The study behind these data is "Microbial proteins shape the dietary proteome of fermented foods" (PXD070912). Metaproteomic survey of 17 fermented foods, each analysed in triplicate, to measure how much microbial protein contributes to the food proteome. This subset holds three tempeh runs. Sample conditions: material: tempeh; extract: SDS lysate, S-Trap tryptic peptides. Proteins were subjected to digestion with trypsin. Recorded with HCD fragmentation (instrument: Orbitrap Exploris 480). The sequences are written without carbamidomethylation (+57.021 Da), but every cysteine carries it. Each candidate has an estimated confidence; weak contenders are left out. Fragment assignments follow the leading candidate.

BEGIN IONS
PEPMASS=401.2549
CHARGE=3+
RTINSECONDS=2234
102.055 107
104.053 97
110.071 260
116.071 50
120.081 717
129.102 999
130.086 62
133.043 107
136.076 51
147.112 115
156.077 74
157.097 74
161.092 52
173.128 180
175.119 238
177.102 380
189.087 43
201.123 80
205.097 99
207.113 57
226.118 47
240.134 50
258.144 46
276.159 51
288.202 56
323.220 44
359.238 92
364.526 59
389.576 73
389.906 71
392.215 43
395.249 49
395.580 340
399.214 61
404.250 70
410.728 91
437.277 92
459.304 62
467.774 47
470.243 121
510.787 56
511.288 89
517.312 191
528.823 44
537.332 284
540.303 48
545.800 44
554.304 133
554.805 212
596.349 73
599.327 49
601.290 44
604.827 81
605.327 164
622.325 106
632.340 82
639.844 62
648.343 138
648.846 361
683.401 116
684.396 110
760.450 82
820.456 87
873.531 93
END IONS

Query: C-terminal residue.
K = lysine.

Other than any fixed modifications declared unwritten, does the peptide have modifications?
No.

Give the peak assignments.
147.112 [y1 +K]; 276.159 [y2 +E]; 404.250 [y3 +K]; 323.220 [y5++ +KI]; 760.450 [y6 +D]; 873.531 [y7 +I]; 437.277 [y7++]; 537.332 [y9++ +SI]; 129.102 [y1-H2O]; 130.086 [y1-NH3]; 258.144 [y2-H2O]; 528.823 [y9-NH3++]; 540.303 [b5-NH3]; 395.249 [parent-H2O+++]; 395.580 [parent-NH3+++]; 102.055 [Imm-E]

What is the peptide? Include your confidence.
{"KSIIDKIKEK": "very high, 99%"}